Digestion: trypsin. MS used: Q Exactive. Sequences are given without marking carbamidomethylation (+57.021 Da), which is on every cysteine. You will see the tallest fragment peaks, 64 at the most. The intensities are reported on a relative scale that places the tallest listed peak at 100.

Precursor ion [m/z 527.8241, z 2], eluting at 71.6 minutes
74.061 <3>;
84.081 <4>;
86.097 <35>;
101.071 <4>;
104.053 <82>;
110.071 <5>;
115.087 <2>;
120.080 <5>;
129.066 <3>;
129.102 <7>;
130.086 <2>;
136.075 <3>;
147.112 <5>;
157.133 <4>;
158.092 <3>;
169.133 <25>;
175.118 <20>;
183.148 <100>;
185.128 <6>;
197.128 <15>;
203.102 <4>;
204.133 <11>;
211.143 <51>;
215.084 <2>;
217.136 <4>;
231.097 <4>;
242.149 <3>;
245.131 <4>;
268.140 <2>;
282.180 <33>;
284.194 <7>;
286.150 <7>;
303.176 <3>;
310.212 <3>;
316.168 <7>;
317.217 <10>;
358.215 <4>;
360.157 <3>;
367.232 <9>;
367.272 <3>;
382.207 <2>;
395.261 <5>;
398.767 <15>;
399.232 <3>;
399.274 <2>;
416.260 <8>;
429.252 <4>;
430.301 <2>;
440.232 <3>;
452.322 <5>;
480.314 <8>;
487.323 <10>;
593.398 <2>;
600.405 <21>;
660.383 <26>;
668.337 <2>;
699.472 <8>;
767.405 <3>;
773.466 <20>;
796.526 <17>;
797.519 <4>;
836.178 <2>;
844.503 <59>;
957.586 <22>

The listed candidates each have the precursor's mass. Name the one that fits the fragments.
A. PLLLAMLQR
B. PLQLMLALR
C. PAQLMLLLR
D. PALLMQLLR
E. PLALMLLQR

E. For the b and y ions, the match counts are 6 for A, 4 for B, 2 for C, 6 for D and 10 for E.

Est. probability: 99%
Ion assignments:
* 86.10 = immonium L/I
* 101.07 = immonium Q
* 104.05 = immonium M
* 157.13 = internal LA-CO
* 158.09 = y1-NH3
* 175.12 = y1
* 183.15 = a2
* 185.13 = internal LA
* 211.14 = b2
* 217.14 = internal LM-CO
* 242.15 = internal LQ
* 245.13 = internal LM
* 282.18 = b3
* 286.15 = y2-NH3
* 303.18 = y2
* 316.17 = internal ALM
* 358.22 = internal LML
* 395.26 = b4
* 399.23 = y3-NH3
* 416.26 = y3
* 429.25 = internal LALM
* 660.38 = y5
* 773.47 = y6
* 844.50 = y7
* 957.59 = y8